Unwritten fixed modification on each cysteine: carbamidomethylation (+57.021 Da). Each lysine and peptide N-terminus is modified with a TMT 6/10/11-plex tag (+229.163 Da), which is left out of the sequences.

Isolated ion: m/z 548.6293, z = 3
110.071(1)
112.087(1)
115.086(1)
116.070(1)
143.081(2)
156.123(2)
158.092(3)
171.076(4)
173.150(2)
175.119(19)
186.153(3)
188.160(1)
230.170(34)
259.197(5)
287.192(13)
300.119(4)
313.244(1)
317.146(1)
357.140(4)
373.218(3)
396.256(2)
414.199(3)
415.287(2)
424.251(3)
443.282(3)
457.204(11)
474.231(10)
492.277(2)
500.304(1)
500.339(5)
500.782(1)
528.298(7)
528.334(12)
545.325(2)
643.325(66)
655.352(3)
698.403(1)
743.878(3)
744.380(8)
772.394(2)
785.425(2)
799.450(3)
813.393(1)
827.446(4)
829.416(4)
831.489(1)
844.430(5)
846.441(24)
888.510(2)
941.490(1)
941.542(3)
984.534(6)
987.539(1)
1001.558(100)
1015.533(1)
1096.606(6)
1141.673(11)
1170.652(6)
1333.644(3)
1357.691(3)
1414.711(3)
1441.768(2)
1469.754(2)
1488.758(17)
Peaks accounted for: {"175.119": "y1+ +R", "474.231": "y4+ +P(+15.99)GE", "831.489": "y5+ +K", "888.510": "y6+ +G", "1001.558": "y7+ +P(+15.99)", "1357.691": "y11+", "287.192": "b1+ +G", "528.298": "b4+ +PSG", "643.325": "b5+ +D", "813.393": "b7+ +P(+15.99)G", "1170.652": "b8+ +K", "1469.754": "b11+ +P(+15.99)GE", "158.092": "y1-NH3+", "457.204": "y4-NH3+", "984.534": "y7-NH3+", "492.277": "y7-H2O++", "259.197": "a1+", "443.282": "a3+", "500.304": "a4+", "1441.768": "a11+", "143.081": "internal P(+15.99)G-CO", "171.076": "internal P(+15.99)G", "300.119": "internal P(+15.99)GE", "357.140": "internal PSGD", "415.287": "internal GK", "528.334": "internal P(+15.99)GK", "698.403": "internal P(+15.99)GKP(+15.99)G", "827.446": "internal P(+15.99)GKP(+15.99)GE", "112.087": "imm R-NH3", "230.170": "tag ion"}
Proposed peptides:
* GPSGDP(+15.99)GKP(+15.99)GER, probability 75%
* other, probability 25%
Neutral mass: 1642.866 Da

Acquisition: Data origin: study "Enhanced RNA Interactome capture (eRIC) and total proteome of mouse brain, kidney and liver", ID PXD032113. This sample is of Mus musculus origin. The sample: strain: C57BL/6J; genotype: wild type. Proteins were proteolysed with trypsin. The data come from Orbitrap Fusion Lumos.